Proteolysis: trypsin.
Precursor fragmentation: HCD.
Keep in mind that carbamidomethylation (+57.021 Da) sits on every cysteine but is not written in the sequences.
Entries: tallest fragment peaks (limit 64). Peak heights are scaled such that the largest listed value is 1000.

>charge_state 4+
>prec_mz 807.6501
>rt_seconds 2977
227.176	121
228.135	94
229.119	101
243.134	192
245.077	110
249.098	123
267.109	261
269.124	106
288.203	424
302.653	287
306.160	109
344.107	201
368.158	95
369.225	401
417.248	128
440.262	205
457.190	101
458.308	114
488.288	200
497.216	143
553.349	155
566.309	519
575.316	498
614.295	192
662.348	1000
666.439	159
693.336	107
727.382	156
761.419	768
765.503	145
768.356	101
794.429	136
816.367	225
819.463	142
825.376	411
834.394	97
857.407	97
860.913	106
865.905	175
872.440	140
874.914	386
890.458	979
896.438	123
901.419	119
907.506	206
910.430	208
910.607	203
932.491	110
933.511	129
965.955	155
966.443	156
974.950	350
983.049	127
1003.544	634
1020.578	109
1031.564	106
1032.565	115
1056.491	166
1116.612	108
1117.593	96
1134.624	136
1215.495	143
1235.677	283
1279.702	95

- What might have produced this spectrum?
  1) EHTFVLKDFTDSDNVAEYLIEVSSAELR (99%)

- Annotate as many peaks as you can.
  288.203: y2
417.248: y3
488.288: y4
575.316: y5
662.348: y6
761.419: y7
890.458: y8
1003.544: y9
1116.612: y10
1279.702: y11
834.394: y22^3
267.109: b2
368.158: b3
614.295: b5
727.382: b6
768.356: b13^2
825.376: b14^2
874.914: b15^2
910.430: b16^2
974.950: b17^2
1056.491: b18^2
872.440: y8-18
249.098: b2-18
497.216: b4-18
816.367: b14-18^2
865.905: b15-18^2
901.419: b16-18^2
965.955: b17-18^2
966.443: b17-17^2
227.176: int(LI)
229.119: int(EV)
243.134: int(IE)

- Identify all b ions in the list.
  b2, b3, b5, b6, b13, b14, b15, b16, b17 and b18.

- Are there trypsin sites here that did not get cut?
  No cut occurred after K7, so the count is 1.